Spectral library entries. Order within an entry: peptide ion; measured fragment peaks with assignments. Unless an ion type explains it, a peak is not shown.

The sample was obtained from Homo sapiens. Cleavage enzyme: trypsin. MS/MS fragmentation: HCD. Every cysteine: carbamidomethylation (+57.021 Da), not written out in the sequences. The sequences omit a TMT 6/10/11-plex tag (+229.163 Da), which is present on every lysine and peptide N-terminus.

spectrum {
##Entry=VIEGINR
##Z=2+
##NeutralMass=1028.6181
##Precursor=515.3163
# Peak m/z	Intensity (%)	Annotation
112.087	17.9	R-17 immonium
157.108	4.2	y1-18
158.092	23.0	y1-17
175.119	86.4	y1
230.170	100.0	tag ion
243.134	5.5	int. IE
272.135	25.0	y2-17
289.162	4.6	y2
300.155	9.3	int. IEG
301.244	26.6	a1
329.239	36.5	b1
414.328	4.0	a2
442.241	8.2	y4-17
442.323	27.4	b2
459.268	41.6	y4
506.804	11.3	parent-17^2
571.365	26.8	b3
588.312	11.1	y5
628.387	78.8	b4
684.368	4.2	y6-17
701.394	31.5	y6
713.478	15.6	a5
741.471	18.7	b5
}
Probability correct: 0.99

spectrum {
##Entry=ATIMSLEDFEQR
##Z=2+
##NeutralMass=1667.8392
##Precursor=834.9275
# Peak m/z	Intensity (%)	Annotation
112.087	9.0	R-17 immonium
120.081	38.0	F immonium
158.092	12.6	y1-17
175.119	63.4	y1
215.139	10.4	int. TI
230.170	85.5	tag ion
240.098	6.6	int. EQ-18
258.108	8.2	int. EQ
273.212	33.0	a1
286.151	17.8	y2-17
301.208	43.0	b1
303.177	70.8	y2
374.260	9.9	a2
402.255	54.0	b2
487.345	19.1	a3
515.339	48.7	b3
562.261	7.0	y4-17
579.288	100.0	y4
646.380	40.8	b4
694.314	22.7	y5
715.402	15.8	b5-18
733.412	42.7	b5
818.502	6.8	a6
823.358	6.7	y6
825.922	6.3	parent-18^2
828.483	6.6	b6-18
846.494	20.1	b6
936.445	9.1	y7
975.534	13.8	b7
1023.474	25.6	y8
1090.566	59.3	b8
1154.513	30.4	y9
1237.636	10.3	b9
1267.599	19.8	y10
1366.671	8.5	b10
1368.644	28.4	y11
}
Probability correct: 0.99

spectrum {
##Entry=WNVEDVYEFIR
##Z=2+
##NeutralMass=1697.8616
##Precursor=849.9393
# Peak m/z	Intensity (%)	Annotation
112.087	5.8	R-17 immonium
120.081	58.5	F immonium
136.076	55.0	Y immonium
158.093	9.7	y1-17
159.092	6.1	W immonium
175.119	51.2	y1
201.124	7.9	int. VE-28
229.119	6.5	int. VE
230.170	100.0	tag ion
263.139	6.1	int. VY
265.119	6.5	int. YE-28
271.177	10.2	y2-17
288.203	6.9	y2
293.113	9.7	int. YE
388.255	14.3	a1
392.183	5.1	int. VYE
416.251	23.6	b1
418.243	7.1	y3-17
435.273	23.7	y3
440.183	5.1	int. YEF
458.191	6.4	int. NVED
530.293	24.6	b2
601.368	9.4	a3
629.362	12.9	b3
727.381	9.2	y5
758.408	11.2	b4
826.449	66.6	y6
841.426	8.0	parent-17^2
873.430	68.1	b5
941.471	18.9	y7
972.501	32.7	b6
1070.515	13.4	y8
1135.563	12.0	b7
1169.587	10.6	y9
1264.601	17.7	b8
1266.600	9.8	y10-17
1283.626	23.5	y10
}
Probability correct: 0.99

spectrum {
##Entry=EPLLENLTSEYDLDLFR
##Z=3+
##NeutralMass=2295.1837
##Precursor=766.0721
# Peak m/z	Intensity (%)	Annotation
120.081	100.0	F immonium
136.076	51.6	Y immonium
175.119	40.0	y1
230.171	66.9	tag ion
359.214	34.8	b1
435.272	25.9	y3
456.265	11.2	b2
541.355	10.8	a3
550.297	10.3	y4
569.350	38.1	b3
663.386	17.0	y5
682.435	33.4	b4
811.479	27.9	b5
925.521	24.2	b6
941.465	11.3	y7
1157.549	11.0	y9
1158.556	12.5	y9+i
}
Probability correct: 0.99

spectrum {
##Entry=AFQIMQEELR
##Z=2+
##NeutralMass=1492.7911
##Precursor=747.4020
# Peak m/z	Intensity (%)	Annotation
112.087	9.8	R-17 immonium
120.081	25.1	F immonium
158.092	21.6	y1-17
175.119	82.8	y1
230.170	100.0	tag ion
258.108	8.1	int. QE
260.107	9.0	int. MQ
271.177	13.0	y2-17
273.212	29.5	a1
276.134	13.1	int. FQ
288.203	56.2	y2
301.207	43.7	b1
373.190	5.1	int. QIM
389.149	6.9	int. MQE
389.219	6.3	int. FQI
417.245	16.1	y3
420.281	10.7	a2
448.276	21.9	b2
546.288	6.2	y4
548.340	14.7	a3
576.335	68.9	b3
661.425	13.6	a4
674.347	5.5	y5
689.419	64.3	b4
738.891	6.0	parent-17^2
805.387	22.1	y6
820.459	36.9	b5
918.472	22.0	y7
920.528	5.5	a6
948.518	20.2	b6
1046.530	19.3	y8
1077.560	22.0	b7
1193.599	36.4	y9
1206.602	20.8	b8
}
Probability correct: 0.99

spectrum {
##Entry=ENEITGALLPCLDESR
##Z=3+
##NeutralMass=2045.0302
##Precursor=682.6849
# Peak m/z	Intensity (%)	Annotation
133.043	14.0	C(cam) immonium
158.092	11.8	y1-17
159.077	15.4	int. TG
175.119	40.0	y1
201.124	9.1	int. LD-28
229.118	13.0	int. LD
230.096	8.2	int. PC-28
230.170	36.3	tag ion
245.125	6.8	y2-17
258.091	9.6	int. PC
262.151	14.2	y2
274.121	7.0	int. CL
391.194	27.5	y3
438.698	9.1	y7^2
473.252	9.2	b2
486.201	9.1	int. PCLD
574.303	11.8	a3
602.299	67.2	b3
619.301	7.6	y5
715.383	21.9	b4
779.336	19.5	y6
816.438	9.1	b5
845.461	7.0	a6
873.451	44.9	b6
876.387	100.0	y7
916.493	19.1	a7
926.487	5.8	b7-18
944.489	67.7	b7
1057.570	20.4	b8
}
Probability correct: 0.99